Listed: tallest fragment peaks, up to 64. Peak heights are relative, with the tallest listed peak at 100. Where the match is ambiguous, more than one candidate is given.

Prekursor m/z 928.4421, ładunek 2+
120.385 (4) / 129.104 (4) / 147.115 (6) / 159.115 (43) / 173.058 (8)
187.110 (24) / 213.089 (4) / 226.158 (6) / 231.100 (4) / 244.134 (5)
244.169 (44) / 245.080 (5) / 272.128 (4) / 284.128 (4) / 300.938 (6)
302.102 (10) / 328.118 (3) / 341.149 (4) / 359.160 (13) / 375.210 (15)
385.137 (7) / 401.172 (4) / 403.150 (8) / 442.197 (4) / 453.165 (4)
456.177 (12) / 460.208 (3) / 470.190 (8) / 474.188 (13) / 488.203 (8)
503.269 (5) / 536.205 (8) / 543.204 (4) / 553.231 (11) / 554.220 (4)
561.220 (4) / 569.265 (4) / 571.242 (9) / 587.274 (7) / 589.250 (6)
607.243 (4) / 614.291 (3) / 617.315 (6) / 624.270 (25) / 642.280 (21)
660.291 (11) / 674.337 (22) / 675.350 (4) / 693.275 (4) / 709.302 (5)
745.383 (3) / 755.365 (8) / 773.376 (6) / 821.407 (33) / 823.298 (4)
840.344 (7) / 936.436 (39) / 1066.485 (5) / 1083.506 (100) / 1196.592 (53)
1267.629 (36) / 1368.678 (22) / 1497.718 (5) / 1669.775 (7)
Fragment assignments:
- 147.115: y1 +K
- 244.169: y2 +P
- 375.210: y3 +M
- 503.269: y4 +Q
- 617.315: y5 +N
- 674.337: y6 +G
- 821.407: y7 +F
- 936.436: y8 +D
- 1083.506: y9 +F
- 1196.592: y10 +I
- 1267.629: y11 +A
- 1368.678: y12 +T
- 1497.718: y13 +E
- 1669.775: y15 +GD
- 187.110: b2 +SV
- 244.134: b3 +G
- 359.160: b4 +D
- 488.203: b5 +E
- 589.250: b6 +T
- 660.291: b7 +A
- 773.376: b8 +I
- 129.104: y1-18
- 226.158: y2-18
- 460.208: y8-17(2+)
- 1066.485: y9-17
- 341.149: b4-18
- 470.190: b5-18
- 571.242: b6-18
- 642.280: b7-18
- 755.365: b8-18
- 159.115: a2
- 745.383: a8
- 173.058: int(GD)
- 213.089: int(ET-18)
- 231.100: int(ET)
- 245.080: int(DE)
- 272.128: int(VGD)
- 302.102: int(GDE)
- 401.172: int(VGDE)
- 403.150: int(GDET)
Proposed sequence: SVGDETAIFDFGNQMPK
P(correct): 0.99
Modified residues: none
Precursor mass error: +12.8 ppm
Backbone bonds with an ion: 15 of 16
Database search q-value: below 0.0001
Protein match: UPF0297 protein KII88_07000 (KII88_07000, A0AB35G033)
Organism: Leuconostoc gelidum
Precursor neutral mass: 1854.870 Da

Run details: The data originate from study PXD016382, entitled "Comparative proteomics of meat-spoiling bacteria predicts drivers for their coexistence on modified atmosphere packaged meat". Experimental condition: material: bacterial cells; medium: meat simulation medium; time: exponential growth phase. The protein sample was treated with trypsin for digestion. Instrument: Q Exactive HF-X (fragmentation by HCD).